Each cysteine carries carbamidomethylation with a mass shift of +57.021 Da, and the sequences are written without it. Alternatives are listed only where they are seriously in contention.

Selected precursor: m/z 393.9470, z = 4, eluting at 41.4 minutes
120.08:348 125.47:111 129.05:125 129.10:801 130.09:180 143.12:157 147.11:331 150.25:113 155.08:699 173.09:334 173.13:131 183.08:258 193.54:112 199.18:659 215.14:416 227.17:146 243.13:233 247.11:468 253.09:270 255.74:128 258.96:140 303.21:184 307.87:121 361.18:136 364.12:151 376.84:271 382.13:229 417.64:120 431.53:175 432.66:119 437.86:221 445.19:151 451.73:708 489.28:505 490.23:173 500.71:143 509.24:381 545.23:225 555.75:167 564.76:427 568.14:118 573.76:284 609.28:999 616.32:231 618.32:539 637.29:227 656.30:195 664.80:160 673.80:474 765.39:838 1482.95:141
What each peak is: y1 +K = 147.11, y2 +R = 303.21, y4 +GE = 489.28, y5 +E = 618.32, y6 +F = 765.39, y7^2 +H = 451.73, y8^2 +D = 509.24, y9^2 +E = 573.76, y10^2 +A = 609.28, y11^2 +E = 673.80, b2 +LL = 227.17, y1-H2O = 129.10, y1-NH3 = 130.09, y9-H2O^2 = 564.76, y11-H2O^2 = 664.80, a2 = 199.18, internal-LE-CO = 215.14, internal-LE = 243.13, internal-DH = 253.09, internal-EDH-H2O = 364.12, internal-EDH = 382.13, Imm-F = 120.08
Peptide: LLEAEDHFEGERK (confidence 0.99)
Modifications: none; Elemental formula: C68H105N19O24; Calculated monoisotopic mass: 1571.7580 Da; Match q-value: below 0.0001; Protein match: JNK-interacting protein 3 (LOC113506656, A0A7E5WWT9); Protein positions: 103-115; Observed mass: 1571.759 Da

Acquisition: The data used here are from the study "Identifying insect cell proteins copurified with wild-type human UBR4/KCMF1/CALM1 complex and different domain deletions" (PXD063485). The sample under study is from Trichoplusia ni. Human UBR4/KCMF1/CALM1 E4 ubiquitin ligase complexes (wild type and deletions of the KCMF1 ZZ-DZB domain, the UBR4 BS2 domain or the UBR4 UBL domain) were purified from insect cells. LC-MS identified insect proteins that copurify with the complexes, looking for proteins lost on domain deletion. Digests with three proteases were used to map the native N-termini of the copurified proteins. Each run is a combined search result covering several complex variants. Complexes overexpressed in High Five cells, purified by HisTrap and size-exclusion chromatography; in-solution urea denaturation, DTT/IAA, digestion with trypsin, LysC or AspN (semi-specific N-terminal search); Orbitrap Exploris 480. Conditions of this sample: strain: High Five cells; material: purified recombinant human UBR4/KCMF1/CALM1 complex with copurified insect proteins; extract: HisTrap affinity and size-exclusion purification. The digestion used trypsin. Fragment spectra were generated by HCD and measured on Orbitrap Exploris 480.